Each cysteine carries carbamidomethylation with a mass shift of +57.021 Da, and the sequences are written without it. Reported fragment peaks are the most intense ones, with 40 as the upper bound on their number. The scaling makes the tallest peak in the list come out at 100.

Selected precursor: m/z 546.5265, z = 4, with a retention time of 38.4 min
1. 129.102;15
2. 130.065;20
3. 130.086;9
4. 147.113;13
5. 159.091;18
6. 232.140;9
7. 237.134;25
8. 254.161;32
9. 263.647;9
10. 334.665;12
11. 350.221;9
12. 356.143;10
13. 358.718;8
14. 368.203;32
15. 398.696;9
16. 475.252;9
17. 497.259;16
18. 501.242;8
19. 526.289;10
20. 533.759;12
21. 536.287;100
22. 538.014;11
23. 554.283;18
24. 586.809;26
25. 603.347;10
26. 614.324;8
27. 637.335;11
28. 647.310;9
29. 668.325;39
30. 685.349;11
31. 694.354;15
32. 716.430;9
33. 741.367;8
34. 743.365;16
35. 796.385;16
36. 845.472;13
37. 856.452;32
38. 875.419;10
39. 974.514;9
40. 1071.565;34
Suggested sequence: RPNWNQNTTPEELKQAEK - high, 99%
Modified residues: none; Molecular formula: C93H147N29O32; Theoretical neutral mass: 2182.0767 Da; Matched intensity: 74%; Bond coverage: 14 of 17; From protein: Large subunit GTPase 1 homolog (LSG1, Q9H089); Protein's organism: Homo sapiens; Order not shown by the fragments: R1-P2, Q15-E17
Annotated peaks: 147.113: y1 | 475.252: y4 | 603.347: y5 | 716.430: y6 | 358.718: y6++ | 845.472: y7 | 974.514: y8 | 1071.565: y9 | 536.287: y9++ | 586.809: y10++ | 637.335: y11++ | 694.354: y12++ | 254.161: b2 | 368.203: b3 | 554.283: b4 | 668.325: b5 | 334.665: b5++ | 796.385: b6 | 398.696: b6++ | 129.102: y1-H2O | 130.086: y1-NH3 | 685.349: y12-H2O++ | 237.134: b2-NH3 | 526.289: a4 | 356.143: internal-PEE | 159.091: Imm-W

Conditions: The sample derives from Homo sapiens. The peptides result from digestion with trypsin. Fragmentation method: HCD.